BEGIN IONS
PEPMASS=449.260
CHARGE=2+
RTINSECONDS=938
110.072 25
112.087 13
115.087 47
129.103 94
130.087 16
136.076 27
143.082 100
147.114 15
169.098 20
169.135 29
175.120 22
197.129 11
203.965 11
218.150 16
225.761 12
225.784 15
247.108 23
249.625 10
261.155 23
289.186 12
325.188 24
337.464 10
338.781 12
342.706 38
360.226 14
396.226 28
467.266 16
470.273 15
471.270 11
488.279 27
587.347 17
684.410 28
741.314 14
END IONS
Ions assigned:
y2 +KA 218.150
y3 +A 289.186
y4 +A 360.226
y5 +Q 488.279
y6 +V 587.347
y7 +P 684.410
y7²⁺ 342.706
b2 +AA 143.082
b9-NH3²⁺ 396.226
a2 115.087
AP internal 169.098
PV-CO internal 169.135
PV internal 197.129
PVQ internal 325.188
Putative peptide: AAAPVQAAKA
Probability correct: 99%
Modified residues: none; Chemical formula: C39H68N12O12; Explained intensity: 52%; Bond coverage: 7 of 9; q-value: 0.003; Precursor neutral mass: 896.505 Da

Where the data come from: Enzyme used for proteolysis: trypsin. The data were collected using HCD fragmentation.